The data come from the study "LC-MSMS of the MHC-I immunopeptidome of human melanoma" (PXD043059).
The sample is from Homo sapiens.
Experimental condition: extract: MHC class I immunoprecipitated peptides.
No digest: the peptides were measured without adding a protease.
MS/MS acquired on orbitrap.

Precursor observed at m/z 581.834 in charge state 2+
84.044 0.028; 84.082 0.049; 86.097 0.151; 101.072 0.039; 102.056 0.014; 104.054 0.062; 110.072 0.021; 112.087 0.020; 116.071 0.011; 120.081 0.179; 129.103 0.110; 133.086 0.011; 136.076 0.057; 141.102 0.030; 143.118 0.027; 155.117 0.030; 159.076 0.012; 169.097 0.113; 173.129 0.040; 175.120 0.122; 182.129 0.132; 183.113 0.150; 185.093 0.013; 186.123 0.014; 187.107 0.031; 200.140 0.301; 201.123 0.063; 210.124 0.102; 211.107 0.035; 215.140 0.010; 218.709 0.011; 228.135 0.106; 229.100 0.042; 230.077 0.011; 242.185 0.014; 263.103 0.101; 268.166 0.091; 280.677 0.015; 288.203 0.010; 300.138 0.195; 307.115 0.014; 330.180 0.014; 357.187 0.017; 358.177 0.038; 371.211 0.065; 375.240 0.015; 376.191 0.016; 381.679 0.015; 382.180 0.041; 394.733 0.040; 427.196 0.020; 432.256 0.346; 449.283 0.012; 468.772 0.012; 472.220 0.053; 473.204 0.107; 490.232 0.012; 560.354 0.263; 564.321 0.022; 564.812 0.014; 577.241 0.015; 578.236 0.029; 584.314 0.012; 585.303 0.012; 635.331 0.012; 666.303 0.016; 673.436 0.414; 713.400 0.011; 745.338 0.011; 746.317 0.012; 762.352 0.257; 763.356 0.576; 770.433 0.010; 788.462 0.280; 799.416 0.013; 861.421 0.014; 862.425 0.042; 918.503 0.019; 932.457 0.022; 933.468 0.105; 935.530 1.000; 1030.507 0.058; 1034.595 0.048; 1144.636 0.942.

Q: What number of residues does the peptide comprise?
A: Peptide length = 10 residues.

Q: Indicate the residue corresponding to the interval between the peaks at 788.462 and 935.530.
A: The gap comes to 147.068. The residue that fits is phenylalanine (F), residue mass 147.068.

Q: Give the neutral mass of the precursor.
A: In daltons, 1161.653, from (m/z − 1.00728) × 2.

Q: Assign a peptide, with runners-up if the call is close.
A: QVFDLKGSLR [0.99]

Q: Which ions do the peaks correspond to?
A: 175.120 -> y1, 288.203 -> y2, 375.240 -> y3, 432.256 -> y4, 560.354 -> y5, 280.677 -> y5++, 673.436 -> y6, 788.462 -> y7, 394.733 -> y7++, 935.530 -> y8, 1034.595 -> y9, 228.135 -> b2, 490.232 -> b4, 918.503 -> y8-NH3, 210.124 -> b2-H2O, 211.107 -> b2-NH3, 357.187 -> b3-H2O, 358.177 -> b3-NH3, 472.220 -> b4-H2O, 473.204 -> b4-NH3, 585.303 -> b5-H2O, 713.400 -> b6-H2O, 770.433 -> b7-H2O, 101.072 -> a1, 200.140 -> a2, 173.129 -> int(SL-CO), 183.113 -> int(SL-H2O), 186.123 -> int(KG), 201.123 -> int(SL), 242.185 -> int(LK), 263.103 -> int(FD), 84.044 -> immonium Q-NH3, 84.082 -> immonium K-NH3, 86.097 -> immonium L/I, 112.087 -> immonium R-NH3, 120.081 -> immonium F

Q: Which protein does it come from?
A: 1-phosphatidylinositol 3-phosphate 5-kinase (PIKFYVE, Q9Y2I7), residues 1948 to 1957.

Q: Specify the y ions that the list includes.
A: y1, y2, y3, y4, y5, y6, y7, y8 and y9.

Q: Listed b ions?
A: b2 and b4.